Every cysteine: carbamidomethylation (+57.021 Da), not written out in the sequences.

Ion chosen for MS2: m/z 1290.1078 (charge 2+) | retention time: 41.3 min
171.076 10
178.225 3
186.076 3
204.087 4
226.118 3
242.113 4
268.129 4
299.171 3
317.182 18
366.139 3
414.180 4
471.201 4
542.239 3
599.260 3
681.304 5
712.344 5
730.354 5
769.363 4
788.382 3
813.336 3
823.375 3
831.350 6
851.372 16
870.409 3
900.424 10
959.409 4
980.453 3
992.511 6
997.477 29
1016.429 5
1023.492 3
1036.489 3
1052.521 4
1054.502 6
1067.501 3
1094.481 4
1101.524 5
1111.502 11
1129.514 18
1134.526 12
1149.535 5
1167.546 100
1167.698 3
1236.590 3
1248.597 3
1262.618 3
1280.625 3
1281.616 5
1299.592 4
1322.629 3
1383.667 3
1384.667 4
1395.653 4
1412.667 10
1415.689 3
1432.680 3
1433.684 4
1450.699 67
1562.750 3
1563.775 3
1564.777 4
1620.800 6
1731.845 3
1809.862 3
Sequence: MGATGPMGQQGIP[+15.9949]GIP[+15.9949]GPP[+15.9949]GPMGQP[+15.9949]GK [tentative]
Ions assigned: 317.182 = y3+; 730.354 = y7+; 900.424 = y9+; 997.477 = y10+; 1054.502 = y11+; 1167.546 = y12+; 1280.625 = y13+; 1450.699 = y15+; 1563.775 = y16+; 1620.800 = y17+; 831.350 = b9+; 959.409 = b10+; 1016.429 = b11+; 1129.514 = b12+; 1299.592 = b14+; 1412.667 = b15+; 299.171 = y3-H2O+; 980.453 = y10-NH3+; 1433.684 = y15-NH3+; 1731.845 = y18-NH3+; 1101.524 = y23-NH3++; 813.336 = b9-H2O+; 1111.502 = b12-H2O+; 1384.667 = a15+; 171.076 = internal P[+15.9949]G; 242.113 = internal QP[+15.9949]; 268.129 = internal P[+15.9949]GP; 414.180 = internal PMGQ; 542.239 = internal PMGQQ; 599.260 = internal PMGQQG; 1564.777 = y16+ isotope

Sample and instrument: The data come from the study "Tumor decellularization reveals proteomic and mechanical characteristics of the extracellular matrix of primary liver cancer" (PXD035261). The biological source of the sample is Homo sapiens. For digestion, trypsin was used. Mass spectrometer Orbitrap Fusion Lumos, fragmentation HCD.